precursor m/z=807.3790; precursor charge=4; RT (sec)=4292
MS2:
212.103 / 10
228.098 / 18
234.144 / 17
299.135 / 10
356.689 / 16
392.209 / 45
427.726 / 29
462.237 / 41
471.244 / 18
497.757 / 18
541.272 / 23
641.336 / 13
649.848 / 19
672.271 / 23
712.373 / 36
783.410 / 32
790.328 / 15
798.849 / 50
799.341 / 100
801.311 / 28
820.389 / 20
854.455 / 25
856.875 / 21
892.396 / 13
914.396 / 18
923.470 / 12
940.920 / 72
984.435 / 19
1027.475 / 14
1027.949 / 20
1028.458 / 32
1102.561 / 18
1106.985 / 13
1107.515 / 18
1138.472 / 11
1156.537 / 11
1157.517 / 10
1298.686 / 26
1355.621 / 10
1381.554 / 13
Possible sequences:
1. RPAASSAAAASASASSPAGGGGEAQELLEHCGVCR [low, 60%]
Neutral mass: 3225.487 Da
Marked peaks:
641.336	b7
712.373	b8
356.689	b8++
783.410	b9
392.209	b9++
854.455	b10
427.726	b10++
471.244	b11++
923.470	b11-H2O
462.237	b11-H2O++
497.757	b12-H2O++
541.272	b13-H2O++

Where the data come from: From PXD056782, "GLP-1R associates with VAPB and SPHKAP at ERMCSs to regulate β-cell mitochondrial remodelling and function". The biological source of the sample is Rattus norvegicus. The sample: material: beta cell line (insulinoma cells); extract: anti-FLAG co-immunoprecipitate, on-bead tryptic digest. Peptides were produced with trypsin as the protease. Instrument = Q Exactive; fragmentation = HCD.